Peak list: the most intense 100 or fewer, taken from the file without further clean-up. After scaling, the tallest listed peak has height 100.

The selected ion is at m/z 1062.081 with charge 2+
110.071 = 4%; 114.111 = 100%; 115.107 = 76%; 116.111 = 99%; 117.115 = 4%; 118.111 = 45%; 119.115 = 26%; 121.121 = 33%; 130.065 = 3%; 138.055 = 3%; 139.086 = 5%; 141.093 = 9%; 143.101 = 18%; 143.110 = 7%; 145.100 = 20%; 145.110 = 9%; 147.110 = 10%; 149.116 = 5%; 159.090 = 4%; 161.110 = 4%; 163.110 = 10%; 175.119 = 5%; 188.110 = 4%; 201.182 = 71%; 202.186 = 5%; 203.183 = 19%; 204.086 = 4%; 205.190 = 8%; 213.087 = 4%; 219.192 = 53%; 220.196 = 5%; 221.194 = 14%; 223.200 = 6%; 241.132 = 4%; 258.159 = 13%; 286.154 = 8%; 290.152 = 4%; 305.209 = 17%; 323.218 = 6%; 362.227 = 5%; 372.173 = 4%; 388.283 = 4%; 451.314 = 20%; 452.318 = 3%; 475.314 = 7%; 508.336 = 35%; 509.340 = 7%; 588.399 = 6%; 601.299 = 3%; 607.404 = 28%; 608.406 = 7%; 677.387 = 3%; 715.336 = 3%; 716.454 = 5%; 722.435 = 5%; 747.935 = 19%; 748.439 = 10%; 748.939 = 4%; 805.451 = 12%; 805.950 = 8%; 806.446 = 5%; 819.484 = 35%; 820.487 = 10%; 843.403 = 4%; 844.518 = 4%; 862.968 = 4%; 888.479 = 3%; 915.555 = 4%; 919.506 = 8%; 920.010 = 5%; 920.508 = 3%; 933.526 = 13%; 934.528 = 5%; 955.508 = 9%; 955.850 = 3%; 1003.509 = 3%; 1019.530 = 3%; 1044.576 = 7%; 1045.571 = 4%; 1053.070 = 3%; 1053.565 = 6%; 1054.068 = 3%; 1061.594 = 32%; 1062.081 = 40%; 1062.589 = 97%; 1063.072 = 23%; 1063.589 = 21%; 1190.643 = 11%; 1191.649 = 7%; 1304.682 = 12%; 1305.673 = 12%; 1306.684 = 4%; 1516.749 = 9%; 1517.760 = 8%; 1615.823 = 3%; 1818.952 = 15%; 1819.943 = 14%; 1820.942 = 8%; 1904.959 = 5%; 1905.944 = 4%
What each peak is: reporter 114.111, reporter 115.107, reporter 116.111, reporter 117.115, reporter 118.111, reporter 119.115, reporter 121.121, imm. W 159.090, a2 258.159, b2 286.154, intact tag 305.209, y1 451.314, y1 M+1 452.318, y2 508.336, y2 M+1 509.340, y3 607.404, y3 M+1 608.406, y4 722.435, y8²⁺ 747.935, y8²⁺ M+1 748.439, y8²⁺ M+2 748.939, y9²⁺ 805.451, y9²⁺ M+1 805.950, y9²⁺ M+2 806.446, y5 819.484, y5 M+1 820.487, y10²⁺ 862.968, y11²⁺ 919.506, y11²⁺ M+1 920.010, y11²⁺ M+2 920.508, y6 933.526, y6 M+1 934.528, b6-NH3 1044.576, b6-NH3 M+1 1045.571, precursor-H2O²⁺ 1053.070, precursor-NH3²⁺ 1053.565, precursor-NH3²⁺ M+1 1054.068, precursor²⁺ 1062.081, precursor²⁺ M+1 1062.589, b7 1190.643, b7 M+1 1191.649, b8 1304.682, b10 1516.749, b10 M+1 1517.760, b11 1615.823
ID: WVLDDK[iTRAQ8plex]ENPDVGK[iTRAQ8plex]
Assignment confidence: firm, 99%
Other possibilities: none in contention
PTMs: an iTRAQ 8-plex tag on K6 and an iTRAQ 8-plex tag on K13
Theoretical neutral mass: 2122.1520 Da
Bond coverage: 10 of 12
Protein: Protein mesh (C7M84_003489, A0A423TMW9)
Stretches of unproven order: W1-V2, K6-E7

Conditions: Species of origin: Penaeus vannamei. Sample conditions: material: hepatopancreas; treatment: white spot syndrome virus infection; time: 12 h post infection. Digest: trypsin. The measurements were made on Q Exactive HF.